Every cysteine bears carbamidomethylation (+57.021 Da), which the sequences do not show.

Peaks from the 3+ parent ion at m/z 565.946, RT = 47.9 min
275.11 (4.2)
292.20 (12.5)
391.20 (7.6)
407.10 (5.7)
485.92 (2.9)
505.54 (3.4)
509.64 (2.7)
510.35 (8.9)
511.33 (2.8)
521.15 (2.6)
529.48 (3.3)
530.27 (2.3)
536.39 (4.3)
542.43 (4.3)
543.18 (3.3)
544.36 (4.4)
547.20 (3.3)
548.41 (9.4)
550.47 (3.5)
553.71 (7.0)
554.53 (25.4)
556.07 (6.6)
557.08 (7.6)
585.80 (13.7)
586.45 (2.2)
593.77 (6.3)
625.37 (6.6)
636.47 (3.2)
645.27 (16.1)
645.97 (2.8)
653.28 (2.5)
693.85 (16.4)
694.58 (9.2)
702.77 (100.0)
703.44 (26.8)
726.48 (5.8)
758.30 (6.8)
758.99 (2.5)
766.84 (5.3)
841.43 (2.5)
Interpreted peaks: 510.35 (y4); 625.37 (y5); 726.48 (y6); 841.43 (y7); 645.27 (y11++); 702.77 (y12++); 292.20 (b2); 407.10 (b3); 485.92 (b8++); 593.77 (b10++); 693.85 (y12-H2O++); 275.11 (b2-NH3); 511.33 (y4 isotope)
Call: YQDLSNK(+6)DTDLTDR(+6)
Estimated probability: 0.99
Mods: a heavy SILAC label on K7 and a heavy SILAC label on R14 | Molecular formula: C57[13C]12H110N20O29 | Theoretical neutral mass: 1694.8150 Da | Share of listed intensity explained: 52% | Bond coverage: 6 of 13 | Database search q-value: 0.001 | Protein's organism: Saccharomyces cerevisiae | Neutral mass: 1694.816 Da

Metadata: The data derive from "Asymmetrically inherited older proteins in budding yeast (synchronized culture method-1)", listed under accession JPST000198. The sample was obtained from Saccharomyces cerevisiae. Digestion of the proteins employed trypsin. For these measurements the instrument was LTQ Orbitrap. The fragment scans are low resolution (about ±0.5 m/z).